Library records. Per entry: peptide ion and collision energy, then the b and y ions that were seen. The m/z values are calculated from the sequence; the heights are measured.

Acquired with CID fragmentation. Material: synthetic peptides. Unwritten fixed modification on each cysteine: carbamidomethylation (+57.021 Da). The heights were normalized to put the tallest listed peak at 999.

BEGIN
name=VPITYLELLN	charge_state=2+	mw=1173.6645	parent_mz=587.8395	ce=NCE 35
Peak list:
	(197.128, 7) = b2
	(246.145, 56) = y2
	(310.213, 15) = b3
	(359.229, 73) = y3
	(411.260, 17) = b4
	(488.271, 71) = y4
	(574.324, 127) = b5
	(601.356, 85) = y5
	(687.408, 96) = b6
	(764.419, 27) = y6
	(816.450, 169) = b7
	(865.467, 56) = y7
	(929.534, 338) = b8
	(978.551, 1) = y8
	(1042.618, 999) = b9
	(1075.603, 1) = y9
END

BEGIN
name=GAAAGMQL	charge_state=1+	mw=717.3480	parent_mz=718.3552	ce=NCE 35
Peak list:
	(260.160, 100) = y2
	(271.140, 34) = b4
	(328.162, 41) = b5
	(391.201, 64) = y3
	(448.222, 98) = y4
	(459.202, 607) = b6
	(519.260, 347) = y5
	(587.261, 999) = b7
	(590.297, 389) = y6
END

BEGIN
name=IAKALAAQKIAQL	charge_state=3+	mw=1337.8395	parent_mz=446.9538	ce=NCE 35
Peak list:
	(132.102, 46) = y1
	(157.115, 19) = b3^2+
	(185.128, 39) = b2
	(249.176, 4) = b5^2+
	(260.160, 44) = y2
	(284.694, 27) = b6^2+
	(313.223, 31) = b3
	(320.213, 101) = b7^2+
	(331.198, 23) = y3
	(350.721, 47) = y6^2+
	(384.242, 121) = b8^2+
	(384.261, 121) = b4
	(386.240, 58) = y7^2+
	(421.758, 14) = y8^2+
	(497.345, 49) = b5
	(504.832, 105) = b10^2+
	(513.819, 5) = y10^2+
	(540.350, 273) = b11^2+
	(568.382, 102) = b6
	(572.377, 88) = y5
	(577.866, 67) = y11^2+
	(604.380, 999) = b12^2+
	(613.385, 118) = y12^2+
	(639.419, 81) = b7
	(700.435, 71) = y6
	(767.477, 56) = b8
	(771.472, 9) = y7
	(842.509, 1) = y8
	(895.572, 7) = b9
	(1008.656, 1) = b10
	(1026.631, 1) = y10
	(1079.693, 1) = b11
END

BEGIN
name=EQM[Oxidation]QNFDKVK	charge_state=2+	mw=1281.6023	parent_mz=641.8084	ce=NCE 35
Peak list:
	(246.181, 264) = y2
	(258.108, 109) = b2
	(374.276, 999) = y3
	(405.144, 67) = b3
	(489.303, 289) = y4
	(513.258, 708) = y8^2+
	(519.221, 46) = b8^2+
	(533.202, 36) = b4
	(568.756, 509) = b9^2+
	(577.287, 658) = y9^2+
	(636.372, 85) = y5
	(647.245, 16) = b5
	(750.414, 450) = y6
	(794.314, 96) = b6
	(878.473, 361) = y7
	(909.341, 325) = b7
	(1025.508, 445) = y8
	(1037.436, 123) = b8
	(1136.504, 529) = b9
	(1153.567, 9) = y9
END

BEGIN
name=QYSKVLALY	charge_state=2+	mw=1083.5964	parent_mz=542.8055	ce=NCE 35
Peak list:
	(182.081, 999) = y1
	(254.132, 9) = b4^2+
	(292.129, 107) = b2
	(295.165, 453) = y2
	(353.729, 5) = y6^2+
	(360.208, 13) = b6^2+
	(366.202, 271) = y3
	(379.161, 43) = b3
	(395.727, 70) = b7^2+
	(397.245, 45) = y7^2+
	(452.269, 702) = b8^2+
	(479.286, 154) = y4
	(507.256, 78) = b4
	(578.355, 85) = y5
	(606.325, 26) = b5
	(706.450, 55) = y6
	(719.409, 128) = b6
	(790.446, 197) = b7
	(793.482, 323) = y7
	(903.530, 341) = b8
	(956.545, 17) = y8
END

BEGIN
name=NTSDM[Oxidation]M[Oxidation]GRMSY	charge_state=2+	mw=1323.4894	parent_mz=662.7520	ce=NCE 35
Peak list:
	(216.098, 164) = b2
	(269.113, 231) = y2
	(303.130, 14) = b3
	(307.142, 1) = y5^2+
	(400.154, 220) = y3
	(418.157, 63) = b4
	(454.177, 113) = y7^2+
	(463.179, 130) = b8^2+
	(511.691, 46) = y8^2+
	(528.699, 269) = b9^2+
	(555.207, 509) = y9^2+
	(556.255, 107) = y4
	(565.192, 67) = b5
	(572.215, 999) = b10^2+
	(605.730, 393) = y10^2+
	(613.276, 354) = y5
	(712.228, 52) = b6
	(760.312, 168) = y6
	(769.249, 39) = b7
	(907.347, 232) = y7
	(925.350, 342) = b8
	(1022.374, 269) = y8
	(1056.391, 268) = b9
	(1109.406, 605) = y9
	(1143.423, 75) = b10
	(1210.454, 5) = y10
END

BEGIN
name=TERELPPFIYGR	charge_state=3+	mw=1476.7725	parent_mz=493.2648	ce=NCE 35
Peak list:
	(175.119, 7) = y1
	(198.106, 6) = y3^2+
	(231.098, 6) = b2
	(232.140, 73) = y2
	(254.648, 64) = y4^2+
	(258.624, 1) = b4^2+
	(315.166, 69) = b5^2+
	(328.182, 1) = y5^2+
	(363.693, 683) = b6^2+
	(376.708, 95) = y6^2+
	(387.199, 4) = b3
	(395.204, 477) = y3
	(412.219, 383) = b7^2+
	(425.235, 999) = y7^2+
	(481.777, 26) = y8^2+
	(485.753, 445) = b8^2+
	(508.288, 462) = y4
	(516.241, 31) = b4
	(542.295, 640) = b9^2+
	(546.298, 2) = y9^2+
	(623.827, 139) = b10^2+
	(624.348, 139) = y10^2+
	(629.325, 709) = b5
	(652.338, 7) = b11^2+
	(655.356, 262) = y5
	(688.870, 1) = y11^2+
	(726.378, 48) = b6
	(752.409, 423) = y6
	(823.431, 2) = b7
	(849.462, 49) = y7
	(970.499, 92) = b8
	(1083.583, 5) = b9
END